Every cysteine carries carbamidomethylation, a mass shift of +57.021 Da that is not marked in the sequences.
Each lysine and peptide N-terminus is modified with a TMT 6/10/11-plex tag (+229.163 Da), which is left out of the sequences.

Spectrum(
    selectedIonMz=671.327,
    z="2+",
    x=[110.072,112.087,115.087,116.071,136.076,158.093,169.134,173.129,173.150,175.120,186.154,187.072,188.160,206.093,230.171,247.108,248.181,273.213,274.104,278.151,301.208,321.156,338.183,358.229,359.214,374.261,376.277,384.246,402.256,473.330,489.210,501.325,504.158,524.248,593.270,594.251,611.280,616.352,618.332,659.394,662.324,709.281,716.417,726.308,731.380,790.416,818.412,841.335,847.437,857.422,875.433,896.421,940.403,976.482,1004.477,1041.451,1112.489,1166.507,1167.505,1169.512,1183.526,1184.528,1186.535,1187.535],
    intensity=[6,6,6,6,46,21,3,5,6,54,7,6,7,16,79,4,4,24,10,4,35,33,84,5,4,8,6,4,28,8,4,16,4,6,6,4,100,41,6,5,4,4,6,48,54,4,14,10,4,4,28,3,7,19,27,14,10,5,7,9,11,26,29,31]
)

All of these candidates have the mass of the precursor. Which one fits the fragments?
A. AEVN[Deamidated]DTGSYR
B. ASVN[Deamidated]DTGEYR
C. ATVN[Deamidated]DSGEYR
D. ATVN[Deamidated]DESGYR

C, sequence ATVN[Deamidated]DSGEYR. Totals of matched b and y ions: 6 for A, 9 for B, 16 for C and 14 for D.

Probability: 0.99
Fragment annotation: 112.087 [imm R-NH3], 136.076 [imm Y], 158.093 [y1-NH3+], 175.120 [y1+], 187.072 [internal-GE], 230.171 [whole tag], 273.213 [a1+], 274.104 [internal-SGE], 301.208 [b1+], 321.156 [y2-NH3+], 338.183 [y2+], 374.261 [a2+], 384.246 [b2-H2O+], 402.256 [b2+], 473.330 [a3+], 501.325 [b3+], 524.248 [y4+], 593.270 [y5-H2O+], 594.251 [y5-NH3+], 611.280 [y5+], 616.352 [b4+], 662.324 [parent-H2O++], 709.281 [y6-NH3+], 726.308 [y6+], 731.380 [b5+], 790.416 [a6+], 818.412 [b6+], 841.335 [y7+], 847.437 [a7+], 857.422 [b7-H2O+], 875.433 [b7+], 940.403 [y8+], 976.482 [a8+], 1004.477 [b8+], 1041.451 [y9+]